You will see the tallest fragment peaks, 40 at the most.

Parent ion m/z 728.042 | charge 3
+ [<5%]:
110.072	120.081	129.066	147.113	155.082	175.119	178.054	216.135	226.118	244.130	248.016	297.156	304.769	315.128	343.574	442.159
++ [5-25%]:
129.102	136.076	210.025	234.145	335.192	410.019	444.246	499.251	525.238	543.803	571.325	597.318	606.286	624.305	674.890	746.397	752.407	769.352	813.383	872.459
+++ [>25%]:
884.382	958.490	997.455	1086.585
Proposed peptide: GAADKYYDLVKSTAQHVTSK
Match confidence: 99%
Modified residues: none | Chemical formula: C96H152N26O32 | Monoisotopic mass: 2181.1066 Da | Explained intensity: 77% | Backbone bonds with an ion: 12 of 19 | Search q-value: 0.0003 | Protein match: Uncharacterized protein (CHLRE_09g405500v5, A0A2K3DF70) | Protein positions: 108-127 | Order not shown by the fragments: G1-A2, A3-D4, K5-Y6, S12-Q15, H16-V17
Assigned peaks: 147.11 = y1, 234.15 = y2, 335.19 = y3, 571.33 = y5, 958.49 = y9, 1086.59 = y10, 543.80 = y10^2+, 129.07 = b2, 315.13 = b4, 606.29 = b6, 769.35 = b7, 884.38 = b8, 997.46 = b9, 129.10 = y1-H2O, 216.14 = y2-H2O, 752.41 = y7-H2O, 244.13 = internal DK, 442.16 = internal YYD, 110.07 = H immonium, 136.08 = Y immonium

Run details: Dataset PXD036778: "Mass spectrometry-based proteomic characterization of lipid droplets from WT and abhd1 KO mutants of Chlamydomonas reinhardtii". Source species: Chlamydomonas reinhardtii. Conditions of this sample: material: isolated lipid droplets; treatment: nitrogen starvation; genotype: wild type. Digestion was done with trypsin. MS used: Q Exactive HF.